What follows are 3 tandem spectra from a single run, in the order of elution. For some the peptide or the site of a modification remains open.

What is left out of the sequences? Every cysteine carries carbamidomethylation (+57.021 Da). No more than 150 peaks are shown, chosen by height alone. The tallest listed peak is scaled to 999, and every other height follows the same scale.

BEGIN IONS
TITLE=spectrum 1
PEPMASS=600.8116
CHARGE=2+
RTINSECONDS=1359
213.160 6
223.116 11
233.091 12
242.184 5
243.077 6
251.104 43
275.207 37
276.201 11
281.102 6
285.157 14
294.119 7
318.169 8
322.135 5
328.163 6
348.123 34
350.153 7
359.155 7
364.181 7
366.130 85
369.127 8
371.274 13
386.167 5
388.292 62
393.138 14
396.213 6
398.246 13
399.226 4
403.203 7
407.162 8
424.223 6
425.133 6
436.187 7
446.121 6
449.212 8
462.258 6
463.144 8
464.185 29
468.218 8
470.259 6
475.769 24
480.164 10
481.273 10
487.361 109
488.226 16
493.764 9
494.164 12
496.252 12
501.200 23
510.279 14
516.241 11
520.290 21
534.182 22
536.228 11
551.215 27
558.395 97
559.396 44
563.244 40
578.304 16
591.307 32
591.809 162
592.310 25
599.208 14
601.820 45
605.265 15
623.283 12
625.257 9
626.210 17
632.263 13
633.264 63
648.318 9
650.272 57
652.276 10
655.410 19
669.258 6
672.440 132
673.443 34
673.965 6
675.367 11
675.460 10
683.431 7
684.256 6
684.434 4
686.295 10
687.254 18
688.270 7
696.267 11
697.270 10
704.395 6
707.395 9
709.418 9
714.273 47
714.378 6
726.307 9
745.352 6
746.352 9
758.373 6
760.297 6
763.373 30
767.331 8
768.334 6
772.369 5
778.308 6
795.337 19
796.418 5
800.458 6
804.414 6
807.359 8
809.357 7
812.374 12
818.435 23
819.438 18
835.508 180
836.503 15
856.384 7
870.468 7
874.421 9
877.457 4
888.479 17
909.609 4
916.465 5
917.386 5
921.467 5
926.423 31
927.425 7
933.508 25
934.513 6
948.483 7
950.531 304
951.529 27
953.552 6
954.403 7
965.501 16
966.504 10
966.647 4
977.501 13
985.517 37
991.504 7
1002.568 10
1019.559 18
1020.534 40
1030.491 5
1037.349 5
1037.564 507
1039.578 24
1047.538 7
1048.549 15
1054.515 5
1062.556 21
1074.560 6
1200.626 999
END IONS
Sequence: YSDYNAVIKK (0.99)
Mods: none | Formula: C55H85N13O17 | Precursor mass error: -8.3 ppm | Protein: Uncharacterized protein (BKM63_12615, A0A1J7BRP7) | Specificity: one end was not made by the enzyme
Labelled peaks:
mz,ion
275.207,y2
388.292,y3
487.361,y4
558.395,y5
672.440,y6
835.508,y7
950.531,y8
475.769,y8 2+
1037.564,y9
251.104,b2
366.130,b3
714.273,b6
926.423,b8
1054.515,b9
655.410,y6-NH3
933.508,y8-NH3
1019.559,y9-H2O
1020.534,y9-NH3
510.279,y9-H2O 2+
233.091,b2-H2O
348.123,b3-H2O
626.210,b5-NH3
696.267,b6-H2O
795.337,b7-H2O
591.809,precursor-H2O 2+
1200.626,precursor
213.160,VI internal
242.184,IK internal
285.157,NAV internal
393.138,DYN internal
559.396,y5 isotope
592.310,precursor-H2O 2+ isotope
673.443,y6 isotope
697.270,b6-H2O isotope
927.425,b8 isotope
934.513,y8-NH3 isotope
951.529,y8 isotope

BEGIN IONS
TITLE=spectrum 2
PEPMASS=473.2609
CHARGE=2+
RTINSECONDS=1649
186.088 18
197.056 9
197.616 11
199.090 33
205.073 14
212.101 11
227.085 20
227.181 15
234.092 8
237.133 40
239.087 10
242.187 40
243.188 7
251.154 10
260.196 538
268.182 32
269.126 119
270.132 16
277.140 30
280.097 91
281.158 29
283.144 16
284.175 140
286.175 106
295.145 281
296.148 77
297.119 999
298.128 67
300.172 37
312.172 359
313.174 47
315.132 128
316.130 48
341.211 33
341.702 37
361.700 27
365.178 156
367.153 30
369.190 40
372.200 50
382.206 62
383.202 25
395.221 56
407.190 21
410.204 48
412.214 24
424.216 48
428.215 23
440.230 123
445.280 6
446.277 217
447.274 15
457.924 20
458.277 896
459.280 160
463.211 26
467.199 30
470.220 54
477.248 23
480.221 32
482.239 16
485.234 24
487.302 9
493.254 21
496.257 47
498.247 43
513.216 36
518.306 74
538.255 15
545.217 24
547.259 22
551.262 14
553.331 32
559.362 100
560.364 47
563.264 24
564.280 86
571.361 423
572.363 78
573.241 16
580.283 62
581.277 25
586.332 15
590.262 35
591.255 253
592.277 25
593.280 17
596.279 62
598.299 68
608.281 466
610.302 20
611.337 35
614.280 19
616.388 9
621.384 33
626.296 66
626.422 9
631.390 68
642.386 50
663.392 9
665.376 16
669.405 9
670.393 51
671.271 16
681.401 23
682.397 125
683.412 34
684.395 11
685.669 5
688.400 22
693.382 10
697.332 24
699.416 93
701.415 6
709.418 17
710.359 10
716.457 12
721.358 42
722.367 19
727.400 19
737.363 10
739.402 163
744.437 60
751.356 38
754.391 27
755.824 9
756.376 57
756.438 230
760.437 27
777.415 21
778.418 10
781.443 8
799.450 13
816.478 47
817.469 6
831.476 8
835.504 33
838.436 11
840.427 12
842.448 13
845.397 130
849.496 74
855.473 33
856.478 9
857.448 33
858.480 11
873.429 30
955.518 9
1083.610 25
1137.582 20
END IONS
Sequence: no confident match

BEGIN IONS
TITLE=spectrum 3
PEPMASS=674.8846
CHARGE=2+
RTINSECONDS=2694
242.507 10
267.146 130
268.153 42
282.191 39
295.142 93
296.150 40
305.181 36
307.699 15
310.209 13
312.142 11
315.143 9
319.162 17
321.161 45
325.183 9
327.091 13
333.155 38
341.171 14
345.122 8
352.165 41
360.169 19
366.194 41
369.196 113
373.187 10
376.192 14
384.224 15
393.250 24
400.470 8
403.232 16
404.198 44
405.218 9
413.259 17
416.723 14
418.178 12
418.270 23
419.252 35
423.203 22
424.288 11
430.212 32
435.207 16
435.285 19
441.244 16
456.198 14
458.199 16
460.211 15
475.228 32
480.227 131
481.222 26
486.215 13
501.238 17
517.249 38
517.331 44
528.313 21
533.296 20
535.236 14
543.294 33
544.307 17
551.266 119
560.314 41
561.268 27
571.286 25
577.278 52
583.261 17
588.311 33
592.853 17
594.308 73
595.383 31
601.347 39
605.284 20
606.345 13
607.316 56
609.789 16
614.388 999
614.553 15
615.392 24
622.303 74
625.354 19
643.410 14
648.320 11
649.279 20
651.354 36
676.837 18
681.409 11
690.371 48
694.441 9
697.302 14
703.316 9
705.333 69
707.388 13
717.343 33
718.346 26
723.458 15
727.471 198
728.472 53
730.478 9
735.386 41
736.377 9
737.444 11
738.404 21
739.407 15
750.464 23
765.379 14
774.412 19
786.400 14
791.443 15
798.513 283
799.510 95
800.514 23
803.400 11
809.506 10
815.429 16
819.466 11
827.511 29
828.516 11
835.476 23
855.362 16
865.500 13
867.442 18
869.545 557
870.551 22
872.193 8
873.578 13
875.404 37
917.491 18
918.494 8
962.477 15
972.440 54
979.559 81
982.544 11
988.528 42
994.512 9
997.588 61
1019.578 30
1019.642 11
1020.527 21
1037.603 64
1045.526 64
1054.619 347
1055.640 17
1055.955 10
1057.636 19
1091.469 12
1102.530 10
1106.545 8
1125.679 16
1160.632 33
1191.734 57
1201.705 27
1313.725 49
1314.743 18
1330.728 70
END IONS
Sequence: FFGQAAIPVITGK (0.50); else FFGQAALPVITGK (0.50)
The I/L forms fit the peaks equally well.
Labelled peaks, taking the likeliest candidate:
mz,ion
305.181,y3
418.270,y4
517.331,y5
614.388,y6
307.699,y6 2+
727.471,y7
798.513,y8
869.545,y9
435.285,y9 2+
997.588,y10
1054.619,y11
1201.705,y12
601.347,y12 2+
295.142,b2
352.165,b3
480.227,b4
551.266,b5
622.303,b6
735.386,b7
1037.603,y11-NH3
605.284,b6-NH3
267.146,a2
594.308,a6
707.388,a7
333.155,FGQ internal
384.224,QAAI internal
615.392,y6 isotope
728.472,y7 isotope
799.510,y8 isotope
800.514,y8 2nd isotope
870.551,y9 isotope

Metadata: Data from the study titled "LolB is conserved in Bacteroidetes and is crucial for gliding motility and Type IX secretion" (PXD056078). Origin (species): Flavobacterium johnsoniae. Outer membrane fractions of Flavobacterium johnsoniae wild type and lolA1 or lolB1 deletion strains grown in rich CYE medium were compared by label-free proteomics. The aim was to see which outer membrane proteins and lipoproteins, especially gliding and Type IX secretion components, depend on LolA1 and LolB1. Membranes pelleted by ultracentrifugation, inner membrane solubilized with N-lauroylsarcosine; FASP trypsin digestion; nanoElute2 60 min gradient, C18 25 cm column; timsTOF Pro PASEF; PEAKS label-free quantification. Digestion of the proteins employed trypsin. What were the spectra measured on? timsTOF Pro.